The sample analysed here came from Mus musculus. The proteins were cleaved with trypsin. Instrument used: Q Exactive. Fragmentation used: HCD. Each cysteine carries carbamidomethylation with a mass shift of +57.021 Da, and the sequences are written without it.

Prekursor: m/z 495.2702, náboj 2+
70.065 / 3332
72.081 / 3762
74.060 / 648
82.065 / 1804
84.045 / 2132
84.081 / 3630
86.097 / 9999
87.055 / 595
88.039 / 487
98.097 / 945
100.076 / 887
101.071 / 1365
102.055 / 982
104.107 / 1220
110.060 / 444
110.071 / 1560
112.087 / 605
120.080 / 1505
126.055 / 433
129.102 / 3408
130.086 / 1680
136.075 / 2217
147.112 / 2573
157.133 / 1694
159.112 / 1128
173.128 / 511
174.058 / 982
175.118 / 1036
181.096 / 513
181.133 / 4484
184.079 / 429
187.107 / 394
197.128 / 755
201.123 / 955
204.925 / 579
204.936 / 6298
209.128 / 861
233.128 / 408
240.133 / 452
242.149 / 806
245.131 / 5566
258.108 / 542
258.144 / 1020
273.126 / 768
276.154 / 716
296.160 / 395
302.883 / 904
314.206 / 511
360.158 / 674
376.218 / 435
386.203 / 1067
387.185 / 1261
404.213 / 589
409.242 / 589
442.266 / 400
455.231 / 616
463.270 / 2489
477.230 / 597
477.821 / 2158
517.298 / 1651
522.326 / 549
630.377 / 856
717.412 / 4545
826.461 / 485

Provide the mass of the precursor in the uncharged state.
988.526 Da, where the mass equals 2 times (m/z − 1.00728).

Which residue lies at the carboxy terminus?
Lysine [K].

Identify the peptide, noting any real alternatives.
1) [Delta:H(2)C(2)]-M[Oxidation]VSLLQEK (strong)

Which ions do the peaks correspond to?
72.081 immonium V | 84.045 immonium E-H2O | 84.081 immonium K-NH3 | 86.097 immonium L/I | 101.071 immonium Q | 102.055 immonium E | 129.102 y(1)-H2O | 130.086 y(1)-NH3 | 147.112 y(1) | 174.058 b(1) | 209.128 b(2)-CH4SO | 245.131 a(2) | 258.144 y(2)-H2O | 273.126 b(2) | 276.154 y(2) | 296.160 b(3)-CH4SO | 314.206 internal SLL | 360.158 b(3) | 386.203 y(3)-H2O | 387.185 y(3)-NH3 | 404.213 y(3) | 409.242 b(4)-CH4SO | 442.266 internal SLLQ | 455.231 b(4)-H2O | 463.270 precursor-CH4SO++ | 517.298 y(4) | 522.326 b(5)-CH4SO | 630.377 y(5) | 717.412 y(6)